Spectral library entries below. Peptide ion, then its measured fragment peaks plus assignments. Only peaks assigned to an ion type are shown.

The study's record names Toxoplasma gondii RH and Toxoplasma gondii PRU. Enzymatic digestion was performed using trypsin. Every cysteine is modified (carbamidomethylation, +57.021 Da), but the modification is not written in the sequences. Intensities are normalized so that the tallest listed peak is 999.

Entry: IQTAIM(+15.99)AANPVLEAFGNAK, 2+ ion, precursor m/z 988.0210
1159.616 Th / 312 = y11
1045.569 Th / 999 = y10
849.441 Th / 281 = y8
736.368 Th / 71 = y7
607.317 Th / 222 = y6
536.285 Th / 82 = y5
439.257 Th / 30 = internal PVLE
414.236 Th / 70 = b4
397.209 Th / 49 = b4-17
396.222 Th / 109 = b4-18
389.216 Th / 50 = y4
343.199 Th / 31 = b3
332.167 Th / 18 = internal AIM(+15.99)
325.187 Th / 20 = b3-18
242.150 Th / 74 = b2
225.123 Th / 13 = b2-17
219.082 Th / 11 = internal M(+15.99)A
Chance of being right: 0.99